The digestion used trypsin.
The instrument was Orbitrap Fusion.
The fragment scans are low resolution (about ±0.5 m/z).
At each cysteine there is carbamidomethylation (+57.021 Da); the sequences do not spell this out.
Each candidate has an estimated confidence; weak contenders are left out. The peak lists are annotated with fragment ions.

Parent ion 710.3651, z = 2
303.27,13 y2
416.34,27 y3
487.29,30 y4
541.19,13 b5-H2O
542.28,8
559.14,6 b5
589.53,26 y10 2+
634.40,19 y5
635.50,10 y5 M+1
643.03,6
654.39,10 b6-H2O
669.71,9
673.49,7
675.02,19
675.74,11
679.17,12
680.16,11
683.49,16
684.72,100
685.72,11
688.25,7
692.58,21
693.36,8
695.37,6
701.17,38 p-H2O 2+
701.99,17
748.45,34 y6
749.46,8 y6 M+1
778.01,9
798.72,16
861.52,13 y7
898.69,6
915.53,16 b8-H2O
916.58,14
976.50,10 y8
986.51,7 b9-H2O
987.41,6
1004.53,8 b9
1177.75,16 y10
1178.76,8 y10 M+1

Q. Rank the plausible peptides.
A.
1. EISNDLNFALQR | 99%

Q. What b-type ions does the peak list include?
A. b5 and b9.

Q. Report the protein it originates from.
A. Cobalamin-binding protein (B2M23_02130, A0AAC9W139), residues 33 to 44; it is shared, with other genes numbering 1.

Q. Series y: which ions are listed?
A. y2, y3, y4, y5, y6, y7, y8 and y10.